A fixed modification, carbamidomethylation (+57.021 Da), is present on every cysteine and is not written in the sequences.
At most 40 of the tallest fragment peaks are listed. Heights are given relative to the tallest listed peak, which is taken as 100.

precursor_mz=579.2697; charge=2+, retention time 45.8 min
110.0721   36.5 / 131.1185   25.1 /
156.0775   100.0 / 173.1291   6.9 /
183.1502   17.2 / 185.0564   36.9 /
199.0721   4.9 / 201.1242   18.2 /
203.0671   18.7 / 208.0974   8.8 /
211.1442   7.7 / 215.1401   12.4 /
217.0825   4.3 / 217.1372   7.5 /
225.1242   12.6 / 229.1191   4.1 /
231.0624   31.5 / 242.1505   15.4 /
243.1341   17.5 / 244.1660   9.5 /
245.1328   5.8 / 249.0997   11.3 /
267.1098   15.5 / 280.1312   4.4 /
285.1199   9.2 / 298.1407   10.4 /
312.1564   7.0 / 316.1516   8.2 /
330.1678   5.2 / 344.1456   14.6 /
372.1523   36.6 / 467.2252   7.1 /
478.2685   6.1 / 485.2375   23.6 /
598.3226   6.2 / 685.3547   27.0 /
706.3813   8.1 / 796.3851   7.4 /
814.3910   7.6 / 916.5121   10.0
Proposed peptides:
1. DDLESLLSEH (0.99)
Modifications: none
Protein match: Autoimmune regulator (AIRE, O43918)
Residues: 514-523
Species: Homo sapiens
Neutral mass: 1156.525 Da
Peak annotations: {"156.0775": "y(1)", "372.1523": "y(3)", "110.0721": "imm H", "231.0624": "b(2)", "685.3547": "y(6)", "485.2375": "y(4)", "203.0671": "a(2)", "201.1242": "internal-SL", "243.1341": "internal-LE", "267.1098": "y(2)-H2O", "344.1456": "b(3)", "225.1242": "internal-LE-H2O", "215.1401": "internal-LE-CO", "285.1199": "y(2)", "316.1516": "a(3)", "814.3910": "y(7)", "796.3851": "y(7)-H2O", "467.2252": "y(4)-H2O", "312.1564": "internal-LES-H2O", "173.1291": "internal-SL-CO", "598.3226": "y(5)", "330.1678": "internal-LES", "199.0721": "internal-ES-H2O", "217.0825": "internal-ES", "229.1191": "internal-DL"}

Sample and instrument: Sample: Homo sapiens. Fragmentation used: HCD.